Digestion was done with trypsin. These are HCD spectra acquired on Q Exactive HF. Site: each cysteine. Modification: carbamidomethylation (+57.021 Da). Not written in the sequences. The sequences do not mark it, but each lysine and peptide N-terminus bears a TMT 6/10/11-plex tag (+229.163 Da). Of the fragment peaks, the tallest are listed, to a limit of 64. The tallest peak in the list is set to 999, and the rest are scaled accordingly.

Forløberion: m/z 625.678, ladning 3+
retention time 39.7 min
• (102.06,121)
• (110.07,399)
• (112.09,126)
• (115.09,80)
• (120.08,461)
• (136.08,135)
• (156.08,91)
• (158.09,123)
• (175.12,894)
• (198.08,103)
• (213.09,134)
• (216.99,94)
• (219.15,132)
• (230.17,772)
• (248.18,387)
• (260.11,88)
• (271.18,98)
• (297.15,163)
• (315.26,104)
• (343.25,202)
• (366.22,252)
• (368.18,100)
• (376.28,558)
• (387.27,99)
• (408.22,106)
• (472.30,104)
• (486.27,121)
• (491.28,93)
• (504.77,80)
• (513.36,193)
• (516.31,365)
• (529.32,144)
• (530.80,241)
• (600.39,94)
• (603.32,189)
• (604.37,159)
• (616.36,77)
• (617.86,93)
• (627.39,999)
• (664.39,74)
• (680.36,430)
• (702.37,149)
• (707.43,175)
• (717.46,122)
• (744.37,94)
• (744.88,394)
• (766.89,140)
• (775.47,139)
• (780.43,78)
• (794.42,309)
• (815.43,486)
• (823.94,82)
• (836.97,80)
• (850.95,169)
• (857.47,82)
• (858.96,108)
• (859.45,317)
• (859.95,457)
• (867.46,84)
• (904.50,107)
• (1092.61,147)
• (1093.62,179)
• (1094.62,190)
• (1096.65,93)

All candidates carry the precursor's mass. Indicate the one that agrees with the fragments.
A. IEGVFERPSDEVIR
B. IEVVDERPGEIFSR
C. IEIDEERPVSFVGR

It is A, IEGVFERPSDEVIR. How many b and y ions does each candidate match? 17 for A, 6 for B and 7 for C.

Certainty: 0.99
Identified fragments: 175.12 y1, 387.27 y3, 516.31 y4, 815.43 y7, 408.22 y7(2+), 486.27 y8(2+), 702.37 y12(2+), 766.89 y13(2+), 343.25 b1, 472.30 b2, 529.32 b3, 904.50 b6, 530.80 b7(2+), 680.36 b10(2+), 744.88 b11(2+), 794.42 b12(2+), 850.95 b13(2+), 158.09 y1-NH3, 271.18 y2-NH3, 315.26 a1, 102.06 Imm-E, 112.09 Imm-R-NH3, 120.08 Imm-F, 230.17 cleaved tag